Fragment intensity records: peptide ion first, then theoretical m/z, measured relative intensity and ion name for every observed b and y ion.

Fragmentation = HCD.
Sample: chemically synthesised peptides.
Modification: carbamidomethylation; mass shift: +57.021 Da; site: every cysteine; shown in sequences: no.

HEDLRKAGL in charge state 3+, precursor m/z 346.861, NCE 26
132.102 15 y1+
189.123 5 y2+
267.109 11 b2+
272.682 9 y5++
329.224 100 y6++
382.136 51 b3+
388.255 1 y4+
390.212 3 b6++
425.730 3 b7++
451.259 10 y8++
454.241 10 b8++
544.357 14 y5+

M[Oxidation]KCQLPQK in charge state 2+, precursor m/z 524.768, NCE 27
147.113 58 y1+
276.138 20 b2+
372.224 67 y3+
677.311 35 b5+
773.397 100 y6+
902.422 39 b7+

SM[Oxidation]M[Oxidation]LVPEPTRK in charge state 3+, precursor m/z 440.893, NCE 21
147.113 4 y1+
235.075 13 b2+
251.161 35 y4++
364.208 100 y6++
382.110 13 b3+
404.262 2 y3+
413.743 7 y7++
470.285 6 y8++
495.194 55 b4+
501.314 96 y4+
543.802 52 y9++
587.783 1 b10++
594.263 66 b5+
617.320 4 y10++
630.357 10 y5+
691.315 2 b6+
727.410 68 y6+
820.358 3 b7+
826.478 1 y7+

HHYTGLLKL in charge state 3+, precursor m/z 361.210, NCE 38
132.102 9 y1+
138.066 6 b2++
219.598 1 b3++
260.197 30 y2+
270.122 2 b4++
275.125 100 b2+
298.632 3 b5++
373.281 5 y3+
438.188 6 b3+
539.236 1 b4+
543.386 1 y5+
596.258 7 b5+
709.342 2 b6+

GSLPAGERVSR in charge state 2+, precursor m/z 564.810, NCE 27
175.119 36 y1+
258.145 4 b3+
262.151 4 y2+
352.196 4 y6++
361.219 8 y3+
434.238 17 b9++
436.241 100 y8++
492.783 21 y9++
517.320 19 y4+
536.299 6 y10++
612.299 8 b7+
703.385 7 y6+
774.422 6 y7+
871.474 28 y8+
954.500 28 b10+